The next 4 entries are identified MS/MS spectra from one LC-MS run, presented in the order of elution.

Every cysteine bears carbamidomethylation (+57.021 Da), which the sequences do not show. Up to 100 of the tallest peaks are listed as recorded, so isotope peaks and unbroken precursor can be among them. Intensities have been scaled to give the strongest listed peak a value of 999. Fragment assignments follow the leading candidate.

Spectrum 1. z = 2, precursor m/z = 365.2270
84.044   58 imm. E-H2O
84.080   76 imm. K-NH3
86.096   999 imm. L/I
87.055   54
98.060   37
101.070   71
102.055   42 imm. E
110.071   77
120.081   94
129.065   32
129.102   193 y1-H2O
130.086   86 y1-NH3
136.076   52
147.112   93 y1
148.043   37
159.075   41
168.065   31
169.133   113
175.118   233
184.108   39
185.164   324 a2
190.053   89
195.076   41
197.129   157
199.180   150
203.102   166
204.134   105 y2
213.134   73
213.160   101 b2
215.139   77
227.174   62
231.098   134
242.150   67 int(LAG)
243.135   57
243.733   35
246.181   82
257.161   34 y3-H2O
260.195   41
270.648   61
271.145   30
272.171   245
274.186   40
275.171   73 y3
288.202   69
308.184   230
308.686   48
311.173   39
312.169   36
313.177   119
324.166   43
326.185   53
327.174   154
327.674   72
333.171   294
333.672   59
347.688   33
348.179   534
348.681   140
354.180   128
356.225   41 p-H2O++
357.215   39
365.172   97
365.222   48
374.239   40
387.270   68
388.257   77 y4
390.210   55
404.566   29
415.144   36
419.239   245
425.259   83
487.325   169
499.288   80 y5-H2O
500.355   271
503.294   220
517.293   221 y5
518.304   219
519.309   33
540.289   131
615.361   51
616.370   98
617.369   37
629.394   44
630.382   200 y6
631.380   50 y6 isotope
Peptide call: VLELAGK
Probability correct: 0.98
Molecular formula: C33H60N8O10 | Calculated mass: 728.4432 Da

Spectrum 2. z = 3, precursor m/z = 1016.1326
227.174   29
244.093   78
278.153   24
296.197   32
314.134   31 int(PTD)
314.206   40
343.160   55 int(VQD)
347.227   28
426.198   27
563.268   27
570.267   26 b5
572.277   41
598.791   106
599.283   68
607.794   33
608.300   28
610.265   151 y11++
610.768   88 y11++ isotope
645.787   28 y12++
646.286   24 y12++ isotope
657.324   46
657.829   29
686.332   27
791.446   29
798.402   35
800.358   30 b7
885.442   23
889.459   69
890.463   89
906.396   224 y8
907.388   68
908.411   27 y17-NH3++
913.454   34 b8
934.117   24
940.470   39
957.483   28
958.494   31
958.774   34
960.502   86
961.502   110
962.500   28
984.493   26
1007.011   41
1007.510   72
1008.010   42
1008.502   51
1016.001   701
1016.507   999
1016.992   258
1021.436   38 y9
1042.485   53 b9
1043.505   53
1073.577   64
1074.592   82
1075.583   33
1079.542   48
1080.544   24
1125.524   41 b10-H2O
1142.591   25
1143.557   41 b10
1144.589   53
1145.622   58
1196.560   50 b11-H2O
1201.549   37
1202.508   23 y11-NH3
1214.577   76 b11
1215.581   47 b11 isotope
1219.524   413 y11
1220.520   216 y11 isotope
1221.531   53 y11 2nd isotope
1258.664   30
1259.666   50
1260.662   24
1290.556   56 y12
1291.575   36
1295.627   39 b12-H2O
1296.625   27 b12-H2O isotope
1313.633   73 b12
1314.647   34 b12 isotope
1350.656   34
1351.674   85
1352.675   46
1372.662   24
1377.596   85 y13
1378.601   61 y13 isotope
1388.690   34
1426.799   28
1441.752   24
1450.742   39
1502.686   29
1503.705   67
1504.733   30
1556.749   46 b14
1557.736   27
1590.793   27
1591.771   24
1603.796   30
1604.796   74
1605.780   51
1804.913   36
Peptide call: LPETETELETAVQDLSAPTDPECSQGTK
Probability correct: 0.98
Molecular formula: C126H204N32O53S | Calculated mass: 3045.3972 Da

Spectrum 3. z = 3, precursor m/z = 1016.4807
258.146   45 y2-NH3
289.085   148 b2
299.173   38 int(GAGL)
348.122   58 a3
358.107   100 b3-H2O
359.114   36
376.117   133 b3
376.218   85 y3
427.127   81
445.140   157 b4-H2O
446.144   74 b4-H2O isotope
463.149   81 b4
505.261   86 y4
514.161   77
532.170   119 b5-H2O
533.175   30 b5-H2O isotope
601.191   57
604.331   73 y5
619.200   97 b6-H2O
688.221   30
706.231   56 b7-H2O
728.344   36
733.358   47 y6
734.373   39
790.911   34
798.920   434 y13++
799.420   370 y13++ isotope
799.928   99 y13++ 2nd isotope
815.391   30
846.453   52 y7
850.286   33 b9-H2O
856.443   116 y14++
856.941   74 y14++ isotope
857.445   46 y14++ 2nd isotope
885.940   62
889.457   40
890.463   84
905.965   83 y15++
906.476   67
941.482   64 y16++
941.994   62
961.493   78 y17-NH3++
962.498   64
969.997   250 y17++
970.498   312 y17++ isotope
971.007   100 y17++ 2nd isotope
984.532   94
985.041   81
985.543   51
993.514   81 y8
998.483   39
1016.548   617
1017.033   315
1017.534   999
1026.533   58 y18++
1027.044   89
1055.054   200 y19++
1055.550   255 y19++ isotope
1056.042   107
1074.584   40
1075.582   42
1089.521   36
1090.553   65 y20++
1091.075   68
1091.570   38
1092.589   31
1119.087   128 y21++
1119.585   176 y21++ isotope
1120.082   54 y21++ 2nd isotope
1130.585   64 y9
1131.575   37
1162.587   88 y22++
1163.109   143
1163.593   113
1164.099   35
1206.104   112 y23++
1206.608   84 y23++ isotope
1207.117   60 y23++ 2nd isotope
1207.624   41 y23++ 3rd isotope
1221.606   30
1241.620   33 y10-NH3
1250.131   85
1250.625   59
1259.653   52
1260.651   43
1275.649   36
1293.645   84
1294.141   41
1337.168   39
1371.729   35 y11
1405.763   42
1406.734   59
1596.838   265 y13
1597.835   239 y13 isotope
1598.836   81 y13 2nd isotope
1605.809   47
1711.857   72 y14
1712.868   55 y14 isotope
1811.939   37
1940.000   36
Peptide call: [Acetyl]-MDSSSSSSGAGLGAVDPQLQHFIEVETQK
Probability correct: 0.99
Molecular formula: C128H203N35O49S | Calculated mass: 3046.4190 Da

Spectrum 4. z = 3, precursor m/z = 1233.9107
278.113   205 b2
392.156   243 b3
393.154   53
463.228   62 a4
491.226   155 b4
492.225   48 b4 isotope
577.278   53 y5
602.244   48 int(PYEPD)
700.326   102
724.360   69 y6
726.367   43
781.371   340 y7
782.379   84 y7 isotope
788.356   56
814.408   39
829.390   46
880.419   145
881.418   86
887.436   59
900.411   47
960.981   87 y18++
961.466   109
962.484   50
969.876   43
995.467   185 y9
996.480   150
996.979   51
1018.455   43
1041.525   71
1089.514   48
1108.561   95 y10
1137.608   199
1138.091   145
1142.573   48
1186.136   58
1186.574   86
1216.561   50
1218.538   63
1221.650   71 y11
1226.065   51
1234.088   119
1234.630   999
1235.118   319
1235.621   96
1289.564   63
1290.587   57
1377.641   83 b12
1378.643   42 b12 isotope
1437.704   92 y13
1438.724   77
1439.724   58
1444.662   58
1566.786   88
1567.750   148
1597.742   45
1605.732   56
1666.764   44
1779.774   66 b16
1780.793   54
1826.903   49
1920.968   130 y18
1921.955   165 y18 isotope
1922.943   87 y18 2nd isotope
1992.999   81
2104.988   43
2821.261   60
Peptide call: NYNVPYEPDSVVMAEAPTGVETDLIDVGFTDDVK
Probability correct: 0.90
Molecular formula: C163H247N37O59S | Calculated mass: 3698.7186 Da

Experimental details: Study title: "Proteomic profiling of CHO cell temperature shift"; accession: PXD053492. The sample analysed here came from Cricetulus griseus. Cells were lysed in RIPA buffer with sonication, then digested with trypsin by semi-automated SP3. Peptides were separated by nano C18 reversed-phase LC with a 150 min gradient and analysed by Orbitrap DDA (top 20 HCD) in positive mode. Experimental condition: strain: CHO-K1 (monoclonal antibody producing); material: cells; medium: SFM-II; treatment: 37 °C (no shift). The digesting enzyme was trypsin. Instrument used: Orbitrap Eclipse. Fragmentation used: HCD.